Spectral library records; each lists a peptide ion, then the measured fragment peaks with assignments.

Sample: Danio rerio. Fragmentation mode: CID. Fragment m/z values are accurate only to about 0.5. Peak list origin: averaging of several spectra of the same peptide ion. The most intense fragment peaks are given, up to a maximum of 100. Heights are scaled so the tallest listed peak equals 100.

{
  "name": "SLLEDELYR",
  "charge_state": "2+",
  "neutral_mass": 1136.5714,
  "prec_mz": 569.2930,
  "mzs": [173.00, 175.00, 201.00, 215.00, 241.20, 243.20, 269.20, 314.20, 330.20, 338.20, 339.20, 358.20, 415.40, 425.20, 441.00, 443.40, 451.40, 452.20, 455.80, 456.40, 460.20, 460.80, 466.20, 468.20, 469.20, 469.80, 470.20, 470.80, 491.20, 495.80, 499.40, 506.20, 507.40, 510.00, 512.40, 514.20, 526.00, 526.40, 535.40, 537.60, 541.00, 543.20, 544.60, 547.40, 549.60, 551.40, 552.80, 555.60, 557.60, 558.40, 559.40, 560.40, 561.00, 561.80, 562.20, 562.80, 563.40, 580.40, 581.40, 584.20, 606.20, 651.40, 658.60, 659.80, 660.40, 669.40, 670.40, 687.40, 687.80, 694.40, 695.40, 696.40, 697.40, 698.40, 713.40, 746.40, 754.40, 772.40, 781.80, 782.40, 783.00, 783.60, 784.60, 799.80, 800.40, 801.40, 802.60, 824.40, 825.40, 826.40, 827.60, 893.40, 917.20, 937.60, 938.60, 939.60, 940.60, 945.40, 946.60, 963.60],
  "intensities": [27, 8, 30, 6, 5, 9, 13, 18, 5, 39, 11, 6, 6, 8, 6, 11, 16, 10, 7, 8, 5, 10, 6, 9, 45, 29, 22, 8, 8, 4, 7, 8, 5, 6, 5, 6, 5, 5, 6, 7, 5, 9, 6, 8, 8, 11, 8, 11, 7, 11, 12, 20, 9, 10, 12, 11, 9, 16, 7, 5, 6, 6, 5, 5, 4, 9, 7, 13, 7, 16, 71, 26, 8, 8, 6, 7, 4, 5, 5, 9, 8, 8, 5, 5, 17, 8, 5, 70, 36, 12, 4, 8, 6, 100, 56, 15, 5, 6, 5, 10],
  "ion": ["", "", "b2", "", "", "", "", "b3", "", "y2", "", "", "", "b4-H2O", "", "b4", "y3", "", "", "", "", "", "", "", "y7^2+", "", "", "", "", "", "", "", "", "", "", "", "", "", "", "", "", "", "", "", "", "", "", "", "", "b5", "", "precursor-H2O^2+", "", "", "", "", "", "y4", "y4 M+1", "", "", "", "", "", "", "b6-H2O", "", "b6", "", "", "y5", "y5 M+1", "", "", "", "", "", "a7", "", "b7-H2O", "", "", "", "", "b7", "b7 M+1", "", "y6", "y6 M+1", "", "", "", "", "y7", "y7 M+1", "", "", "b8-H2O", "b8-H2O M+1", "b8"]
}
Probability: 99%

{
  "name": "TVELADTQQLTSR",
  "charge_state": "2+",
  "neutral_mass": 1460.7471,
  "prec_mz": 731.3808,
  "mzs": [262.00, 330.20, 345.20, 363.20, 364.20, 365.20, 443.40, 476.40, 478.20, 485.40, 496.40, 497.40, 514.40, 547.20, 587.40, 604.40, 605.40, 613.60, 622.80, 630.80, 631.80, 632.40, 644.40, 663.60, 712.40, 713.40, 714.00, 714.40, 715.40, 720.00, 720.40, 721.40, 721.80, 722.40, 722.80, 723.40, 724.00, 833.60, 834.00, 840.40, 858.40, 930.40, 931.60, 932.60, 948.60, 949.60, 986.40, 987.60, 988.60, 990.40, 1001.60, 1019.40, 1020.80, 1021.60, 1081.60, 1099.60, 1100.60, 1132.60, 1182.60, 1200.60, 1201.80, 1261.80, 1287.60],
  "intensities": [35, 19, 9, 56, 19, 14, 18, 41, 11, 8, 22, 10, 16, 9, 9, 43, 32, 50, 18, 21, 20, 10, 18, 28, 20, 26, 18, 30, 20, 16, 16, 22, 12, 100, 72, 54, 23, 21, 9, 19, 21, 17, 35, 10, 65, 34, 22, 22, 16, 9, 17, 34, 19, 13, 20, 46, 17, 17, 16, 25, 14, 10, 17],
  "ion": ["y2", "b3", "y3-H2O", "y3", "y3 M+1", "", "b4", "y4", "", "", "b5-H2O", "", "b5", "", "y5-NH3", "y5", "", "", "", "", "", "", "", "", "b7-H2O", "", "", "", "", "", "", "", "", "precursor-H2O^2+", "", "", "", "y7", "", "b8-H2O", "b8", "y8-H2O", "", "", "y8", "y8 M+1", "b9", "", "", "", "", "y9", "", "", "b10-H2O", "b10", "b10 M+1", "y10", "b11-H2O", "b11", "", "y11", "b12"]
}
Probability: 99%

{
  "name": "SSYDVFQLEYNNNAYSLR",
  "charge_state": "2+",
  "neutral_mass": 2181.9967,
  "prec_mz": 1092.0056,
  "mzs": [375.40, 538.40, 594.80, 609.40, 610.40, 723.60, 724.40, 835.40, 837.40, 838.40, 904.60, 905.40, 921.60, 922.60, 923.40, 933.80, 940.40, 951.60, 952.60, 953.60, 954.40, 964.40, 970.60, 1034.40, 1047.60, 1051.60, 1052.60, 1053.40, 1058.60, 1066.60, 1069.60, 1070.60, 1075.60, 1076.20, 1083.60, 1084.20, 1084.60, 1085.20, 1097.60, 1114.60, 1115.60, 1116.60, 1117.60, 1197.60, 1214.60, 1226.20, 1232.80, 1243.60, 1244.80, 1245.60, 1328.60, 1340.80, 1347.80, 1356.80, 1357.80, 1358.80, 1443.80, 1485.80, 1574.80, 1575.40, 1611.80, 1627.80, 1628.80, 1631.80, 1632.80, 1633.80, 1645.80, 1646.80, 1776.80, 1792.80, 1808.80, 1809.60, 1810.00, 1992.20, 2009.00, 2010.00],
  "intensities": [68, 61, 20, 21, 12, 36, 13, 14, 67, 18, 22, 15, 17, 14, 15, 12, 24, 66, 57, 23, 14, 14, 10, 17, 13, 28, 22, 14, 20, 25, 59, 15, 41, 23, 100, 30, 28, 19, 14, 100, 54, 30, 13, 11, 19, 19, 35, 79, 48, 52, 16, 17, 18, 51, 57, 16, 12, 21, 20, 21, 20, 24, 11, 19, 17, 19, 22, 19, 20, 22, 41, 13, 15, 13, 23, 31],
  "ion": ["y3", "y4", "", "y5", "", "y6", "y6 M+1", "", "y7", "y7 M+1", "", "", "", "", "b8-NH3 or y15^2+", "", "b8", "y8", "", "", "", "", "", "", "", "b9-H2O", "", "", "", "", "b9", "b9 M+1", "", "", "", "", "", "", "y9-NH3", "y9", "y9 M+1", "", "", "", "b10-H2O", "", "b10", "y10", "", "", "b11-H2O", "", "", "y11", "", "", "b12-NH3", "", "b13", "", "", "b14-H2O", "", "y13", "y13 M+1", "", "b14", "b14 M+1", "", "", "b15", "", "", "", "y16 or b17", ""]
}
Probability: 99%